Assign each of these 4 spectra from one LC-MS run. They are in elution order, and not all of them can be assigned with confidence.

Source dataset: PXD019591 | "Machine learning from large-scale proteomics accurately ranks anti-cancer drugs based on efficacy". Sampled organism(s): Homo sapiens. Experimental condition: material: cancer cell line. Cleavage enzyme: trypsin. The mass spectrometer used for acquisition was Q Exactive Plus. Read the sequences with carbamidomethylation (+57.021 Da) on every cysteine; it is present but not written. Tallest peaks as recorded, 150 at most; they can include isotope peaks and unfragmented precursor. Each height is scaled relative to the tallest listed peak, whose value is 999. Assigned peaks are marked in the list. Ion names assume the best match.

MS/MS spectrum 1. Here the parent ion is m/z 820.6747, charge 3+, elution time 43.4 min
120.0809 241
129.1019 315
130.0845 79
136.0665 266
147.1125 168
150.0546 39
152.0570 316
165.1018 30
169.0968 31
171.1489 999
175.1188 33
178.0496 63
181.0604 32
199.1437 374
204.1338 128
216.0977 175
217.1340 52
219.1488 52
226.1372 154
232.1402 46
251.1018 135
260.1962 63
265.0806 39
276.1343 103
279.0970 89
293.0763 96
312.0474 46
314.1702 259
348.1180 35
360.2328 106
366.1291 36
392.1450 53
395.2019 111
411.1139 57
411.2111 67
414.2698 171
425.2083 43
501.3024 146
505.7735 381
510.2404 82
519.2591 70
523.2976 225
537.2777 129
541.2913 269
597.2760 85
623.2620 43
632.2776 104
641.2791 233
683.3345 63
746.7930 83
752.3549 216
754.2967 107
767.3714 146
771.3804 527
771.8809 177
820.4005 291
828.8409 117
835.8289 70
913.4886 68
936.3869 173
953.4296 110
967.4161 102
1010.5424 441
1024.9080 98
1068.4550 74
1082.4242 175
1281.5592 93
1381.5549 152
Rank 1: unidentified
Measured neutral mass: 2459.002 Da

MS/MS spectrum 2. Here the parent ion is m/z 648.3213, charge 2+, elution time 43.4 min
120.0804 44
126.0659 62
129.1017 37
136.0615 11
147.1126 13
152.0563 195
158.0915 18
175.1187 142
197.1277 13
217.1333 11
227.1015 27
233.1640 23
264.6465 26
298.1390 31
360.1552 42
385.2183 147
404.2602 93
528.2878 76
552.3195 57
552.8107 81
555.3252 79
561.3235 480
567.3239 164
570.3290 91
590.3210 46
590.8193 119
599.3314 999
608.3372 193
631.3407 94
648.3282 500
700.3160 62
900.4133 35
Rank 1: unidentified
Measured neutral mass: 1294.628 Da

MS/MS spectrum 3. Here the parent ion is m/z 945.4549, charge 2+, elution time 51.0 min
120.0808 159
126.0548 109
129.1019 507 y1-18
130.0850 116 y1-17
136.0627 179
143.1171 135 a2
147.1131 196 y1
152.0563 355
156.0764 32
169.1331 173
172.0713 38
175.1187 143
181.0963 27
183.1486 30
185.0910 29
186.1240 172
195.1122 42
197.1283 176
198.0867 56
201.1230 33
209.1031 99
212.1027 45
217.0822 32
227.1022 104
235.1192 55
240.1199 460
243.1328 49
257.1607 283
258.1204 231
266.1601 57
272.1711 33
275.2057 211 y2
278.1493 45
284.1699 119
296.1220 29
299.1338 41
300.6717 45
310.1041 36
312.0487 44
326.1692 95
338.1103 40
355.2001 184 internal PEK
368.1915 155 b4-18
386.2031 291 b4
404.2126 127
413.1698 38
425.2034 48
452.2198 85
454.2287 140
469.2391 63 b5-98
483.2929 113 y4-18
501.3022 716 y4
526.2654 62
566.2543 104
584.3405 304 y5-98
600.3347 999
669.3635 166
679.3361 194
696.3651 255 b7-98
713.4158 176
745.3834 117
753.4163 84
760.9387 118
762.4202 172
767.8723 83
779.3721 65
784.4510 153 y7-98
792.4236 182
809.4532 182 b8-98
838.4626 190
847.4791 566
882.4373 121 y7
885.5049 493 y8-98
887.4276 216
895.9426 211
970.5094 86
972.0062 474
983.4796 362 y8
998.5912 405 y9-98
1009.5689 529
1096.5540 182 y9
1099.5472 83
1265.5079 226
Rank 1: GISQT[+79.9663]NLITTVT[+79.9663]PEKK (confidence 0.80); alternatively GIS[+79.9663]QTNLITTVT[+79.9663]PEKK (confidence 0.20)
Source protein: Band 4.1-like protein 3 (EPB41L3, Q9Y2J2)
Location: 458-473
Measured neutral mass: 1888.895 Da

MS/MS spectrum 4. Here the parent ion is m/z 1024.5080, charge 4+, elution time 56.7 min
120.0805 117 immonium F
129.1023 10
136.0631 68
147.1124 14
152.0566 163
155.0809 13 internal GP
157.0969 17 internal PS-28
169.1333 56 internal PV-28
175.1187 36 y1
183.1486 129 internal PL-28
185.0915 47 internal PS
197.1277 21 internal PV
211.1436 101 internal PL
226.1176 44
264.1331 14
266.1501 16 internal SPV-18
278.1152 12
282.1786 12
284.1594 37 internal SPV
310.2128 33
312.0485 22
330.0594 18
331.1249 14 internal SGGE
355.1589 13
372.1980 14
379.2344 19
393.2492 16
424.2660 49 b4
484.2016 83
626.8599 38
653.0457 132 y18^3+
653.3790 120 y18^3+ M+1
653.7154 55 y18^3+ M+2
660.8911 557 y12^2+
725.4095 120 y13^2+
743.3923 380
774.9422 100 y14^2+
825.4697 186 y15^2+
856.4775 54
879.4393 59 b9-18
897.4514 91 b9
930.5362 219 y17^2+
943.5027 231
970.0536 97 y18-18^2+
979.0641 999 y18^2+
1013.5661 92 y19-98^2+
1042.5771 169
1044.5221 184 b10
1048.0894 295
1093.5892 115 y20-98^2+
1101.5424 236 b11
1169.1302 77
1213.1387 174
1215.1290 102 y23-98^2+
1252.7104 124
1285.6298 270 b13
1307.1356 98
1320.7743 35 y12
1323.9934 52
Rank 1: RGPLSQNGSFGPSPVSGGECS[+79.9663]PPLTVEPPVRPLSATLNR (confidence 0.90)
PTMs: phosphorylation on S21
Mass error: -0.4 ppm
Bonds covered: 12 of 38
Source protein: Transport and Golgi organization protein 1 homolog (MIA3, Q5JRA6)
Location: 1658-1696
Measured neutral mass: 4094.003 Da